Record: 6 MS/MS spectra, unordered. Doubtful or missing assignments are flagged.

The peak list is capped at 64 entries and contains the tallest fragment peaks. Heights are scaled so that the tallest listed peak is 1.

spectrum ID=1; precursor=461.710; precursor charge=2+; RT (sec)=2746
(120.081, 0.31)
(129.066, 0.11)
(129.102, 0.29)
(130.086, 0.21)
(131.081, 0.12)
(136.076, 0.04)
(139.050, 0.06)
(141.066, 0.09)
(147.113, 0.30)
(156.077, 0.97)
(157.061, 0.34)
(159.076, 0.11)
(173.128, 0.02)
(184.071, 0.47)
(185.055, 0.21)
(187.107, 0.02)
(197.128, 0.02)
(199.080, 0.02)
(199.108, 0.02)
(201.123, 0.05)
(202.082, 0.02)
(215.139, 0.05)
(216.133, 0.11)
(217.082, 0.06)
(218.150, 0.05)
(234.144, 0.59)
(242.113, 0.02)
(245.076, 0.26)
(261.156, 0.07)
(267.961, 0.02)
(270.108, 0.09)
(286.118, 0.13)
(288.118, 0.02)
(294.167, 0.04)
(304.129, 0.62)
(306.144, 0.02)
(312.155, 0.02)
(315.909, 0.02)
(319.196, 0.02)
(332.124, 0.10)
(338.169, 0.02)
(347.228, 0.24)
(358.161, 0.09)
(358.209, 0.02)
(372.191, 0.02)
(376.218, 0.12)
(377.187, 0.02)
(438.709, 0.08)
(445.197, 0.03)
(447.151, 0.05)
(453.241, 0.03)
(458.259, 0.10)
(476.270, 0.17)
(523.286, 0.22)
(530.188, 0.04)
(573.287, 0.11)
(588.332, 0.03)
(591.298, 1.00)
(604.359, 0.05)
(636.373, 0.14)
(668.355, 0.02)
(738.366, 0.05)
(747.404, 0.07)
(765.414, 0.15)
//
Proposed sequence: N[-17.0265]SFDELSK
Confidence: more likely than not, 75%
Other contenders: other - less likely, 25%
What each peak is: immonium F (120.081); y1-18 (129.102); y1-17 (130.086); y1 (147.113); a2 (157.061); internal-LS-28 (173.128); b2 (185.055); internal-LS (201.123); y2-18 (216.133); internal-DE-28 (217.082); y2 (234.144); internal-DE (245.076); a3 (304.129); b3 (332.124); y3 (347.228); internal-DEL (358.161); b4 (447.151); y4-18 (458.259); y4 (476.270); y5-18 (573.287); y5 (591.298); y6 (738.366)

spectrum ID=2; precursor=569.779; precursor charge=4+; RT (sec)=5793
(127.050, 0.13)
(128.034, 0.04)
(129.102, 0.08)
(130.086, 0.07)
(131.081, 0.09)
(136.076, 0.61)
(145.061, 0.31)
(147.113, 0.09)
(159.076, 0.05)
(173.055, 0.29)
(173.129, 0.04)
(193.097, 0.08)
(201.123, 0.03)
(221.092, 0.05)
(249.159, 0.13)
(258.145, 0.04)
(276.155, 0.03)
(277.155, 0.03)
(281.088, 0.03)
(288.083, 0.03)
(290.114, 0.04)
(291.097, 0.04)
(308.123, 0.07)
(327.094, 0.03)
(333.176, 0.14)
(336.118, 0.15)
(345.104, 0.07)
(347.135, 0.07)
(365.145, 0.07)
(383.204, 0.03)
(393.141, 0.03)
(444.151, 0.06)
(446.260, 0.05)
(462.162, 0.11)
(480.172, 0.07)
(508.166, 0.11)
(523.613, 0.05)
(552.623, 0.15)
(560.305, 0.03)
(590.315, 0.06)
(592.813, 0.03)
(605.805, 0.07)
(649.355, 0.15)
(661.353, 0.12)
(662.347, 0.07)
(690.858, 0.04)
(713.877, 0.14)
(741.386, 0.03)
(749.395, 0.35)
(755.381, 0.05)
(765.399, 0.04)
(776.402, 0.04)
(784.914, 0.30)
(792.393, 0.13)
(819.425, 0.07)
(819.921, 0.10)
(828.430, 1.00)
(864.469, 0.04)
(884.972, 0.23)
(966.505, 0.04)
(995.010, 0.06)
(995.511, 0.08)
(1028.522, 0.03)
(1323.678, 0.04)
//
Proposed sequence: DGN[+0.9840]GYISAAELRHVMTNLGEK
Confidence: almost certain, 98%
Calculated mass: 2275.0903 Da
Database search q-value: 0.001
What each peak is: y1-18 (129.102); y1-17 (130.086); internal-SA-28 (131.081); immonium Y (136.076); a2 (145.061); y1 (147.113); internal-SA (159.076); b2 (173.055); internal-IS-28 (173.129); internal-GY-28 (193.097); internal-IS (201.123); internal-GY (221.092); internal-YI-28 (249.159); y2-18 (258.145); y2 (276.155); internal-YI (277.155); b3 (288.083); b4-18 (327.094); y3 (333.176); internal-N[+0.9840]GY (336.118); b4 (345.104); internal-GN[+0.9840]GY (393.141); y4 (446.260); a5 (480.172); b5 (508.166); y14^3 (523.613); y15^3 (552.623); y5 (560.305); y16^3 (590.315); y10^2 (592.813); y11^2 (649.355); y6 (661.353); y12^2 (713.877); y13^2 (749.395); y14-17^2 (776.402); y14^2 (784.914); y7 (792.393); y15-18^2 (819.425); y15-17^2 (819.921); y15^2 (828.430); y16^2 (884.972); y17^2 (966.505); y18^2 (995.010); y18^2 M+1 (995.511); y9 (1028.522)

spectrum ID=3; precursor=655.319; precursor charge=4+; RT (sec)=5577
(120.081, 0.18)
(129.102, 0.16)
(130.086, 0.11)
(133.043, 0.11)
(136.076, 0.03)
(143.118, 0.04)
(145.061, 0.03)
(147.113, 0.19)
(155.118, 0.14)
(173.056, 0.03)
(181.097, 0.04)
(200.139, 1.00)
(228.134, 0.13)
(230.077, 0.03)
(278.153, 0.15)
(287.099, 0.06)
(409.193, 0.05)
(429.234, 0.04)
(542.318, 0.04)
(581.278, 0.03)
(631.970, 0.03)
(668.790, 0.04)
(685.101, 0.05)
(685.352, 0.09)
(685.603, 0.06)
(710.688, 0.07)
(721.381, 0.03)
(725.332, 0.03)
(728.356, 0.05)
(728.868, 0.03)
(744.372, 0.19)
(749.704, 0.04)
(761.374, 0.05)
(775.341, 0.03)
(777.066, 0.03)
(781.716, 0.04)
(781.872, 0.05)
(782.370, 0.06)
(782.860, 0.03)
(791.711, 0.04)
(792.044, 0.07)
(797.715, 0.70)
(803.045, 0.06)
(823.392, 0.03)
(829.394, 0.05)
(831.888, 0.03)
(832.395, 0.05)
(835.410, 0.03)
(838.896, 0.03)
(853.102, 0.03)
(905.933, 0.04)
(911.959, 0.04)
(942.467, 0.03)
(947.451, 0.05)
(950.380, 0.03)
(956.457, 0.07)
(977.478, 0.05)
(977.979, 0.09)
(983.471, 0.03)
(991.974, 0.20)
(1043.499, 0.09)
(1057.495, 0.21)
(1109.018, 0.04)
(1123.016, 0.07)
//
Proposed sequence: [+57.0215]-GLC[+57.0215]TGC[+57.0215]SRLDRTEIITFTAMMK
Confidence: highly likely, 85%
Other contenders: other - less likely, 15%
Calculated mass: 2617.2485 Da
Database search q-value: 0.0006
What each peak is: immonium F (120.081); y1-18 (129.102); y1-17 (130.086); immonium C(cam) (133.043); y1 (147.113); a2 (200.139); b2 (228.134); y2 (278.153); y3 (409.193); y5 (581.278); y18^3 (710.688); y12^2 (721.381); y19^3 (744.372); y20^3 (797.715); y7 (829.394); y21^3 (835.410); b14^2 (838.896)

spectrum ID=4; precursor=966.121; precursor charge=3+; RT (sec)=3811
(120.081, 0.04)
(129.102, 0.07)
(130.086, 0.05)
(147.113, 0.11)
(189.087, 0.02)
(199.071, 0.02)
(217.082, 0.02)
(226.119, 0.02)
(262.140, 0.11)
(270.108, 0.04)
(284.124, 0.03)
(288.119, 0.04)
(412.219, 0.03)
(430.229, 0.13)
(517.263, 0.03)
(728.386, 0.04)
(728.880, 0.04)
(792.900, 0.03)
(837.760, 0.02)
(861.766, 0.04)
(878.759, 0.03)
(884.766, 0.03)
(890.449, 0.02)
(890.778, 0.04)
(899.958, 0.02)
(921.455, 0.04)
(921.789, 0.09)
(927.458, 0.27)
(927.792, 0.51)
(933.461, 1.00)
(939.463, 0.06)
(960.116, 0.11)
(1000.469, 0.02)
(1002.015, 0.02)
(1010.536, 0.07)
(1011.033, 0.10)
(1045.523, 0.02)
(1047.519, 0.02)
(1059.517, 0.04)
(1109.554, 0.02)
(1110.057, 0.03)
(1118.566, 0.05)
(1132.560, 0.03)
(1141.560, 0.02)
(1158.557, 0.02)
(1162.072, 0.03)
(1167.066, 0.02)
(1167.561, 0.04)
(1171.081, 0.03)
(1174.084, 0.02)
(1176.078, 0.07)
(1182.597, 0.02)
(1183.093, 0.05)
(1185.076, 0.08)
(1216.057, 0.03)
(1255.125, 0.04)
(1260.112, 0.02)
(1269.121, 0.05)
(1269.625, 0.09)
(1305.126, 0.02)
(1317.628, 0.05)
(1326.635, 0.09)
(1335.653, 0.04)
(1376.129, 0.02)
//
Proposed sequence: ESAFQSEPRIS[+79.9663]ESLVRHASTSSPADK
Confidence: highly likely, 85%
Other contenders: other - less likely, 15%
Calculated mass: 2895.3400 Da
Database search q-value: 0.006
What each peak is: immonium F (120.081); y1-18 (129.102); y1-17 (130.086); y1 (147.113); a2 (189.087); b2-18 (199.071); b2 (217.082); y2 (262.140); b3-18 (270.108); internal-PAD (284.124); b3 (288.119); y4-18 (412.219); y4 (430.229); y5 (517.263); y14^2 (728.386); y15^2 (792.900); b16-98^2 (899.958); p-98^3 (933.461); p-18^3 (960.116); y10 (1000.469); y19-98^2 (1010.536); y19-98^2 M+1 (1011.033); b19-98^2 (1047.519); y19^2 (1059.517); y21-98^2 (1118.566); b21-98^2 (1141.560); y21-18^2 (1158.557); y21^2 (1167.561); y22-98^2 (1182.597); y22-98^2 M+1 (1183.093); b22-98^2 (1185.076); b24-98^2 (1269.121); b24-98^2 M+1 (1269.625); y23^2 (1305.126); b25-98^2 (1326.635)

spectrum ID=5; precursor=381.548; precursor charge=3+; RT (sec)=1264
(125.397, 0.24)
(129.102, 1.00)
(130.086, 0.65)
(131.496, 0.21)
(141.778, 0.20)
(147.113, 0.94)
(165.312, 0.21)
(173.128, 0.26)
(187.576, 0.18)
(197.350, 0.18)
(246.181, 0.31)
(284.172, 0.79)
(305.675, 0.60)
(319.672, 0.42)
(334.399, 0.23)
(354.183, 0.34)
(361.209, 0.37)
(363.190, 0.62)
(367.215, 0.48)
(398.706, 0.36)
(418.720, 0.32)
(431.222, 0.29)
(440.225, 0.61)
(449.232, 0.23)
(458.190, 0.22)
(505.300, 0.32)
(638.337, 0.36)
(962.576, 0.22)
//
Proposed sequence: [+43.0058]-SIRTHSATVK
Confidence: more likely than not, 80%
Other contenders: other - less likely, 20%
What each peak is: y1-18 (129.102); y1-17 (130.086); y1 (147.113); y2 (246.181); b5^2 (319.672); b6-18^2 (354.183); b6^2 (363.190); b7^2 (398.706); b8-18^2 (440.225); b8^2 (449.232); y5 (505.300); b5 (638.337)

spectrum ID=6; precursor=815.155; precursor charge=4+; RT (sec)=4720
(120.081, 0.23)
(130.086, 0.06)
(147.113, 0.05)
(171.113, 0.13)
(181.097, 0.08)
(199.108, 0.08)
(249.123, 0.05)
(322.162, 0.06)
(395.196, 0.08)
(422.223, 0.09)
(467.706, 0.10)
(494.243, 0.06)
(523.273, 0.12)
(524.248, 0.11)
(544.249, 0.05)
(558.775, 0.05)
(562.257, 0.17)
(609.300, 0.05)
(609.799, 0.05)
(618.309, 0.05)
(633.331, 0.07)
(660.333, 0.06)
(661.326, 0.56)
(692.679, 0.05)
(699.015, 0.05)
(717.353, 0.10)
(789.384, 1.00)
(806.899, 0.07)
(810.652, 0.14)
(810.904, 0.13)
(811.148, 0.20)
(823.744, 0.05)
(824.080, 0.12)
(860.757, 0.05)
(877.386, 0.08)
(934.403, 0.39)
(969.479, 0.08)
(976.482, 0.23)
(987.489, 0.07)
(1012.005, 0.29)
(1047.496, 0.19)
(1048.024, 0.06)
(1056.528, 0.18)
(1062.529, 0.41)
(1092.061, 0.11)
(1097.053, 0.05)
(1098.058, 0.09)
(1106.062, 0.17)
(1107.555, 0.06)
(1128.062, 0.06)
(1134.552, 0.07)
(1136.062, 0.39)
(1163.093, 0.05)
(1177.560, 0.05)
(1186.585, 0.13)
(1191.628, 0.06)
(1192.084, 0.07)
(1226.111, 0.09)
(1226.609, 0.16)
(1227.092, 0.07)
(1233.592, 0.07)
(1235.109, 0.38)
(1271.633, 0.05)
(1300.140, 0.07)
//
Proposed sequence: [+43.0058]-SSRTSVQPTFTASQYRALSVLGC[+57.0215]GHTSSTK
Confidence: more likely than not, 80%
Other contenders: other - less likely, 20%
What each peak is: immonium F (120.081); y1-17 (130.086); y1 (147.113); internal-LG (171.113); internal-PT-18 (181.097); internal-PT (199.108); internal-TF (249.123); b6-18^2 (322.162); b7^2 (395.196); y4 (422.223); y9^2 (467.706); b9^2 (494.243); y5 (523.273); y10^2 (524.248); b5-18 (544.249); b10-18^2 (558.775); b5 (562.257); b11-18^2 (609.300); b11-18^2 M+1 (609.799); b11^2 (618.309); a6 (633.331); y6 (660.333); b6 (661.326); y7 (717.353); b7 (789.384); p-18^4 (810.652); p-17^4 (810.904); p-17^4 M+1 (811.148); y23^3 (823.744); y23^3 M+1 (824.080); y8 (877.386); y9 (934.403); b9-18 (969.479); y18^2 (976.482); b9 (987.489); y19^2 (1012.005); y10 (1047.496); b19-17^2 (1048.024); b19^2 (1056.528); y20^2 (1062.529); b20-18^2 (1097.053); b20^2 (1106.062); b10 (1134.552); y21^2 (1136.062); y22^2 (1186.585); y23-18^2 (1226.111); y23-17^2 (1226.609); y12 (1233.592); y23^2 (1235.109)

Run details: The digestion used trypsin. For these measurements the instrument was Orbitrap Exploris 480 and fragmentation was done by HCD.